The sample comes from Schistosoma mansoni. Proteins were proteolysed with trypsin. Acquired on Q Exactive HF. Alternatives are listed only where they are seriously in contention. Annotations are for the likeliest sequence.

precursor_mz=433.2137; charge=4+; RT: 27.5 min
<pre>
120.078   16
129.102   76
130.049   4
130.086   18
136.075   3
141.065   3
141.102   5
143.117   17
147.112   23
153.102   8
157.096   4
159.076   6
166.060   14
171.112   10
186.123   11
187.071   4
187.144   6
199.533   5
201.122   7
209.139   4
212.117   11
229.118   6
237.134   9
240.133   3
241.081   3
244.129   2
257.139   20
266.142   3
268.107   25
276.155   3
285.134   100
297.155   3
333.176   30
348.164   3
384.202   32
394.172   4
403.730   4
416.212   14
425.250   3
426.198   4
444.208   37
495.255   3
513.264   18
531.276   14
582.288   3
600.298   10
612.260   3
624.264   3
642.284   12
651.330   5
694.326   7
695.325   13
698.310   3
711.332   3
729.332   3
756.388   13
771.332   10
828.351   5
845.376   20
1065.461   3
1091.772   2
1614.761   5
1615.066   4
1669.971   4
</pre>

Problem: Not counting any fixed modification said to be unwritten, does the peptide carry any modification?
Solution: Negative.

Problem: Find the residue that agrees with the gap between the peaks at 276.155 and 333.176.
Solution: The residue mass of glycine (G) is 57.021, which matches the gap of 57.021.

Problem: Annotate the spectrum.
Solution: 120.078 -> immonium F; 129.102 -> y1-H2O; 130.086 -> y1-NH3; 141.065 -> internal TG-H2O; 147.112 -> y1; 157.096 -> internal GV; 159.076 -> internal TG; 186.123 -> internal GK; 187.071 -> internal EG; 201.122 -> internal VE-CO; 209.139 -> internal HV-CO; 229.118 -> internal VE; 237.134 -> internal HV; 244.129 -> internal GVS; 257.139 -> a2; 266.142 -> y5++; 276.155 -> y2; 285.134 -> b2; 333.176 -> y3; 384.202 -> b3; 416.212 -> y4-H2O; 444.208 -> internal EEGK; 513.264 -> y5-H2O; 531.276 -> y5; 642.284 -> b5; 756.388 -> y8-H2O; 771.332 -> b6; 828.351 -> b7

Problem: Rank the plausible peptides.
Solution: FHVEEEGKGVSPTGEK (prob. 0.99)

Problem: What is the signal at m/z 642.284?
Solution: m/z 642.284 is due to b5, that is, the first 5 residues (FHVEE), charge 1+.

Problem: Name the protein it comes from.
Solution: Phosphoglycerate kinase (PGK, P41759), residues 122 to 137; the same sequence is also encoded elsewhere (other genes: 1).

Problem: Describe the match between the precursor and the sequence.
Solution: With a calculated m/z of 433.2152, the error comes to -3.6 ppm.

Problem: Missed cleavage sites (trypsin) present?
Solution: 1 in total, after K8.